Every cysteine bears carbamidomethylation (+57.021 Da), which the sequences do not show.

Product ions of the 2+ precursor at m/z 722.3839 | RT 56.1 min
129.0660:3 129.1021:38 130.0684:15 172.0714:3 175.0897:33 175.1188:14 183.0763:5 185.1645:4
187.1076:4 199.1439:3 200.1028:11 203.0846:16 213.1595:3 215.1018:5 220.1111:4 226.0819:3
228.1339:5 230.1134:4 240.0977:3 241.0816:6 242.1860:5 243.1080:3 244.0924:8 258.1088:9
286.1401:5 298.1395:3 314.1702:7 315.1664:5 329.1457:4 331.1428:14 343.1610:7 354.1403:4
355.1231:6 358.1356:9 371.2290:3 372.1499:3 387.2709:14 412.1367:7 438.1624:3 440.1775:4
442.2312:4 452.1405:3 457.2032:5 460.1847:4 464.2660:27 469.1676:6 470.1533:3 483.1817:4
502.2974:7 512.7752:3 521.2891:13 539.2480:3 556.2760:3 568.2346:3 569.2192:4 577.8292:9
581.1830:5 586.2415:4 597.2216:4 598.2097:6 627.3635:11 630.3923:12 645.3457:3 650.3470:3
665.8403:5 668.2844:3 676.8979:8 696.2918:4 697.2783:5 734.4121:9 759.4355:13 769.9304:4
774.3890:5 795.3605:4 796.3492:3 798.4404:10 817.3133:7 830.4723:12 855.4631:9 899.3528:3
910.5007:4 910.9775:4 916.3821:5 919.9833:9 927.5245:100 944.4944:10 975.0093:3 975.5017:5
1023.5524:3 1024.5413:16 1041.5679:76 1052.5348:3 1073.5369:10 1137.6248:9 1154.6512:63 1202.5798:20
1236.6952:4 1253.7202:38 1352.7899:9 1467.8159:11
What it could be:
1) LKEEGIENVWAR (prob. 80%)
Ions assigned:
175.1188: y1
242.1860: b2
371.2290: b3
645.3457: y5
665.8403: y11^2
774.3890: y6
944.4944: y8
1073.5369: y9
1202.5798: y10

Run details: The sample comes from Fervidobacterium pennivorans DSM 9078. Sample conditions: strain: DSM 9078; genome: CP003260. Proteolysis was carried out with trypsin. Instrument | Orbitrap Exploris 480.